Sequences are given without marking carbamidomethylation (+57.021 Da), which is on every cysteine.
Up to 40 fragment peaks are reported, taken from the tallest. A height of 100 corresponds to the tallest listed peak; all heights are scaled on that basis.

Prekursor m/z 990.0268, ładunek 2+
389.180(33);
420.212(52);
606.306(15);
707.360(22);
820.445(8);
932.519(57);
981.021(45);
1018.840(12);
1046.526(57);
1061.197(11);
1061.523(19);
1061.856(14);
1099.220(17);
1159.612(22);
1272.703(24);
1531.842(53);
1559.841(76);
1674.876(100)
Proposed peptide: DGYGRLVLGDIITSVN[+0.9840]GTK
Assignment confidence: highly likely, 90%
Next best: none found
Modifications: deamidation on N16; Calculated mass: 1978.0371 Da; Matched intensity: 75%; Backbone bonds with an ion: 7 of 18; Residues whose order the peaks leave open: G2-D10, S14-V15, G17-K19
What each peak is: 1674.88 = b16, 1559.84 = b15, 932.52 = y18(2+), 1046.53 = b10, 420.21 = y4, 981.02 = prec-H2O(2+), 1272.70 = b12, 1159.61 = b11, 707.36 = y7, 606.31 = y6, 820.45 = y8

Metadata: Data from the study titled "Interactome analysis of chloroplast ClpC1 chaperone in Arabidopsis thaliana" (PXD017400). Source species: Arabidopsis thaliana. Sample conditions: material: rosette leaf, StrepTactin affinity eluate. The peptides come from proteins digested with trypsin. The instrument used was Q Exactive.